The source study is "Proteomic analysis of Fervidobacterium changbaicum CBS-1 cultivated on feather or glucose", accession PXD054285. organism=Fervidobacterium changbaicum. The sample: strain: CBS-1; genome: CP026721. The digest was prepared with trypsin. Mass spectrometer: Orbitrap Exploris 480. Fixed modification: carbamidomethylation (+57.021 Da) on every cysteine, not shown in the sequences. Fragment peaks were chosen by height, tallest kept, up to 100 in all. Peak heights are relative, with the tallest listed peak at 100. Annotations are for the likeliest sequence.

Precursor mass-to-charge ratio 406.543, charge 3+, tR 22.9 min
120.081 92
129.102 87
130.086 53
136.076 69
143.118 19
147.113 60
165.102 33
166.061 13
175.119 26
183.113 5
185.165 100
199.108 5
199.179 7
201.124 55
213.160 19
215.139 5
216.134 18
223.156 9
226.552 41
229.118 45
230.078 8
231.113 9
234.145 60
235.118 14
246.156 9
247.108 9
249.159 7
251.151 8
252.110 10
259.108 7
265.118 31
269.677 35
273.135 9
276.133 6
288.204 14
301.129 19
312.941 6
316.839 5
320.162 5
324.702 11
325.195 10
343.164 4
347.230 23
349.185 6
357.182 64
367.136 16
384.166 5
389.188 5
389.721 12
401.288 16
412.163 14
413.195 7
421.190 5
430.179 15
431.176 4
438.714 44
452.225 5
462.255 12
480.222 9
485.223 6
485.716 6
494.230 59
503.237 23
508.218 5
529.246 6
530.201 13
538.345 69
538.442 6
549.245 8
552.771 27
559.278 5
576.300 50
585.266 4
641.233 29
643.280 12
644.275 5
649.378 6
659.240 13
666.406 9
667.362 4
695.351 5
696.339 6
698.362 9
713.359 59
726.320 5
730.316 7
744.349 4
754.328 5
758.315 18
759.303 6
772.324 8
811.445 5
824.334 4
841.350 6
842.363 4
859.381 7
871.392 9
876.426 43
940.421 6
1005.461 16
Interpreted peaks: y1 147.113, y2 234.145, y3 347.230, y4 462.255, y5 576.300, y6 713.359, y6(2+) 357.182, y7 876.426, y7(2+) 438.714, y8 1005.461, y8(2+) 503.237, y9(2+) 552.771, b2 213.160, b7 871.392, y1-18 129.102, y1-17 130.086, y2-18 216.134, y5-17 559.278, y6-18 695.351, y8-18(2+) 494.230, a2 185.165, int LS-18 183.113, int LS 201.124, int VE 229.118, int ND 230.078, int HN 252.110, int YH-28 273.135, int YH 301.129, int NDL 343.164, int HND 367.136, int HNDL 480.222, int YHND 530.201, immonium Y 136.076
Sequence: IVEYHNDLSK
Probability correct: 0.99
Other possibilities: none
Modifications: none
Formula: C54H84N14O18
Calculated monoisotopic mass: 1216.6088 Da
Share of listed intensity explained: 57%
Bond coverage: 9 of 9
Protein match: Hydroxyacid dehydrogenase (CBS1_01925, A0ABX5QQI4)
Position in protein: 114-123